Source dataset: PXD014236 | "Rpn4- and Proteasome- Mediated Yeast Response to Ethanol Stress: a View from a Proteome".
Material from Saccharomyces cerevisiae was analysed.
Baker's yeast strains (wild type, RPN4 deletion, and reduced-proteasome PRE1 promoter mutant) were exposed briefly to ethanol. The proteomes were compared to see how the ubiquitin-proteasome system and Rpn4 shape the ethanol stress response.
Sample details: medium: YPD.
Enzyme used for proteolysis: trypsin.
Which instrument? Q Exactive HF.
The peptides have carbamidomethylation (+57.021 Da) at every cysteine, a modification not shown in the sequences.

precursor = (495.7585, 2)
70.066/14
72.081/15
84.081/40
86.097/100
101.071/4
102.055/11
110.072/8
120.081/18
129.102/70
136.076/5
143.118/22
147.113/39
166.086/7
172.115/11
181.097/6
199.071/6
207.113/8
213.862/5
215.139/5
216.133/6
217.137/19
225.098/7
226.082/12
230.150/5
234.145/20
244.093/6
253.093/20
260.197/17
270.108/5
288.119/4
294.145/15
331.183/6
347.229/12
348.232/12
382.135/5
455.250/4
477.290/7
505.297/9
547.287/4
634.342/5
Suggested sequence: ENIEGTISK
Estimated probability: 0.99
Modifications: none | Calculated mass: 989.5029 Da | Bond coverage: 6 of 8 | Protein match: Prefoldin subunit 2 (GIM4, P40005) | Observed mass: 989.502 Da | Residues the ladder does not order: E1-N2, G5-T6
Identified fragments: [(86.10, "immonium L/I"), (129.10, "y1-H2O"), (84.08, "immonium K-NH3"), (147.11, "y1"), (234.15, "y2"), (226.08, "b2-H2O"), (347.23, "y3"), (102.06, "a1"), (505.30, "y5"), (216.13, "y2-H2O"), (244.09, "b2"), (270.11, "internal EGT-H2O"), (634.34, "y6"), (288.12, "internal EGT")]